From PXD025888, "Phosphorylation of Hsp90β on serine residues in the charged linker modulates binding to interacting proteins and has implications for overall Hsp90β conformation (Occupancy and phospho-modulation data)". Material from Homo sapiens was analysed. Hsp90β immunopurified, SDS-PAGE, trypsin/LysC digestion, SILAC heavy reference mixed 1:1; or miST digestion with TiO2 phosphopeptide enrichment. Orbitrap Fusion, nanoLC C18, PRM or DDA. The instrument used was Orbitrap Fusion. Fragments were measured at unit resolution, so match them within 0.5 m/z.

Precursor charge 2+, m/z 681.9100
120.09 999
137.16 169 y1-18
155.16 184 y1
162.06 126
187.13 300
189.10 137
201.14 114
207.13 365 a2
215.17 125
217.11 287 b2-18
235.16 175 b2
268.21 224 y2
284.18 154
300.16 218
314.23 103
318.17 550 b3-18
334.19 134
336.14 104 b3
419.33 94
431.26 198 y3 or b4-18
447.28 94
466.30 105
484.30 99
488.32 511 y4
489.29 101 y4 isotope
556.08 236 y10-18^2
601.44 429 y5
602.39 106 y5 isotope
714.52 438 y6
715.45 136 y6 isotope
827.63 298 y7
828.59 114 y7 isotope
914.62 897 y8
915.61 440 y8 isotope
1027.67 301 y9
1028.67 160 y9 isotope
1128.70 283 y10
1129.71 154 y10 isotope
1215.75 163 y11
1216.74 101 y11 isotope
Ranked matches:
1. FSTLSLLLGYLK(+8.01) (99%)
Mods: a heavy SILAC label on K12; Formula: C60[13C]6H107N11[15N]2O17; Precursor error: +0.3 ppm; Intensity explained: 72%; Observed mass: 1361.805 Da; Residues the ladder does not order: G9-Y10